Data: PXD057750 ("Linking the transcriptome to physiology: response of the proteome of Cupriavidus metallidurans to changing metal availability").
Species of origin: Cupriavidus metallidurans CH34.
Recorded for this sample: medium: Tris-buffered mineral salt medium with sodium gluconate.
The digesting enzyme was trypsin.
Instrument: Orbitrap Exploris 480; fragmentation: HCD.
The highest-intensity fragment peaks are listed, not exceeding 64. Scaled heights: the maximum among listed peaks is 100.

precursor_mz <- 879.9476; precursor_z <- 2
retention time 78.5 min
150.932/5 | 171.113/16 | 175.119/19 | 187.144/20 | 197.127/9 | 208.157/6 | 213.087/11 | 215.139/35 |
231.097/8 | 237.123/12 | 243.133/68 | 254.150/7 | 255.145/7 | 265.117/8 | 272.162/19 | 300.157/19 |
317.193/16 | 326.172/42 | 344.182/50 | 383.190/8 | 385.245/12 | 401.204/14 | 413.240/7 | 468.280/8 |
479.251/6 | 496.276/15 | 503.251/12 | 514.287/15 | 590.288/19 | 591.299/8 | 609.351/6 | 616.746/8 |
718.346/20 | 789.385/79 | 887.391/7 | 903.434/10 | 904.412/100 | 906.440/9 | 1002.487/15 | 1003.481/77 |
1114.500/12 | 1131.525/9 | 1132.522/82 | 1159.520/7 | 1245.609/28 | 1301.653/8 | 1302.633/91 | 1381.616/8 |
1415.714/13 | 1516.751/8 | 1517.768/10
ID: LETLGLEVN(+0.98)AQSGEAAR, probability 0.99
Molecular formula: C73H123N21O29 | Calculated mass: 1757.8796 Da | Mass error: +0.6 ppm | Cleavages seen: 12 of 16 | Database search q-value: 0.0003 | Protein match: Extra-cytoplasmic Solute Receptor (bug, Q1LMH8) | Protein positions: 291-307 | Observed mass: 1757.881 Da
Fragment assignments: 171.113 int. LG, 175.119 y1, 213.087 int. ET-H2O, 215.139 a2, 231.097 int. ET, 243.133 b2, 254.150 int. TLG-H2O, 272.162 int. TLG, 300.157 int. GLE, 317.193 y3, 326.172 b3-H2O, 344.182 b3, 385.245 int. TLGL, 401.204 int. ETLG, 413.240 int. LGLE, 496.276 b5-H2O, 514.287 b5, 590.288 y6, 718.346 y7, 789.385 y8, 887.391 y9-NH3, 904.412 y9, 1003.481 y10, 1132.522 y11, 1245.609 y12, 1302.633 y13, 1415.714 y14, 1516.751 y15